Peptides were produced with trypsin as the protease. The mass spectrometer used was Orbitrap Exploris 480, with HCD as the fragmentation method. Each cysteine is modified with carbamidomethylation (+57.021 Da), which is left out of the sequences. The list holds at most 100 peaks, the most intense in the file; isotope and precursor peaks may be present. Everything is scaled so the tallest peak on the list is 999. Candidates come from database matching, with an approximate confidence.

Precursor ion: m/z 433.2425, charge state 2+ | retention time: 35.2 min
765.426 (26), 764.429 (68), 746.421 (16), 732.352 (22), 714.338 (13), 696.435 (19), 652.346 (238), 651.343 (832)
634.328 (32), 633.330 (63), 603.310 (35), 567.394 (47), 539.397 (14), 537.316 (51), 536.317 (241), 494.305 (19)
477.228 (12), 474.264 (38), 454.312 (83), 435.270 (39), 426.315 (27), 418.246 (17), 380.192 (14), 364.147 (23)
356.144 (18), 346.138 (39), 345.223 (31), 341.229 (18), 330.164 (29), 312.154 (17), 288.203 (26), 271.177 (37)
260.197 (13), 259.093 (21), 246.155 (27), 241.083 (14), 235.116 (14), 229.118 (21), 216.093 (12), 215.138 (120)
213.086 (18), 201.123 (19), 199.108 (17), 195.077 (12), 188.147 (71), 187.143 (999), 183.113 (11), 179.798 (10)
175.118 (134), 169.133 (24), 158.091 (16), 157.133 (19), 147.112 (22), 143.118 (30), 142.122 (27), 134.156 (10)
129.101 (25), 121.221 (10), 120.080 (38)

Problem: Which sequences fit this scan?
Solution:
1. TLDTFIR, high

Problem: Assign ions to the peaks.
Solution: 175.118 = y1, 288.203 = y2, 435.270 = y3, 536.317 = y4, 651.343 = y5, 764.429 = y6, 215.138 = b2, 330.164 = b3, 158.091 = y1-NH3, 271.177 = y2-NH3, 418.246 = y3-NH3, 633.330 = y5-H2O, 746.421 = y6-H2O, 312.154 = b3-H2O, 187.143 = a2, 201.123 = internal LD-CO, 229.118 = internal LD, 346.138 = internal DTF-H2O, 364.147 = internal DTF, 120.080 = imm(F), 188.147 = a2 iso1, 537.316 = y4 iso1, 634.328 = y5-H2O iso1, 652.346 = y5 iso1, 765.426 = y6 iso1

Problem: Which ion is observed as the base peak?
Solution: The signal at m/z 187.143 corresponds to a2, namely the first 2 residues (TL), charge 1+, minus CO.